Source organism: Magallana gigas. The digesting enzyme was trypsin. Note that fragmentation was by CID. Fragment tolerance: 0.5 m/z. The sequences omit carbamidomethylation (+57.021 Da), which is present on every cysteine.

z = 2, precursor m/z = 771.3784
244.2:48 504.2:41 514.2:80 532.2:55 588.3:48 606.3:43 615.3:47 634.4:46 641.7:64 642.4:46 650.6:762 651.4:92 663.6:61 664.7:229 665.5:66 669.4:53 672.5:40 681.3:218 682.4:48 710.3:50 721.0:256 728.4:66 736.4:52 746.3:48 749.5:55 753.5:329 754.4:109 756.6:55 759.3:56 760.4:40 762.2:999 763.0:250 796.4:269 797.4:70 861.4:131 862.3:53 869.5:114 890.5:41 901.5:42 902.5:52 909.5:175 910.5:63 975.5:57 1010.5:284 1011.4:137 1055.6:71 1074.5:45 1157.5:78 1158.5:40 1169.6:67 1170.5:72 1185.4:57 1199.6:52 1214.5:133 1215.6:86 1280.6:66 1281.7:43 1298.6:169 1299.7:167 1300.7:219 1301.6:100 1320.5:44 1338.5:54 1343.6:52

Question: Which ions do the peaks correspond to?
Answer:
681.3: y7
796.4: y8 +D
909.5: y9 +L
1010.5: y10 +T
1157.5: y11 +F
1214.5: y12 +G
1343.6: y13 +E
672.5: y13++
721.0: y14++ +P
532.2: b5
746.3: b7 +TL
861.4: b8 +D
1338.5: b13
606.3: y6-H2O
514.2: b5-H2O
615.3: b6-H2O
728.4: b7-H2O
1074.5: b11-H2O
1320.5: b13-H2O
504.2: a5
890.5: a9
762.2: prec-H2O++
682.4: y7 13C
797.4: y8 13C
862.3: b8 13C
910.5: y9 13C
1011.4: y10 13C
1158.5: y11 13C
1215.6: y12 13C

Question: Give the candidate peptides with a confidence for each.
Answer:
- TPEGFTLDGSSFVGK (prob. 99%)

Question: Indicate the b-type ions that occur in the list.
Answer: b5, b7, b8 and b13.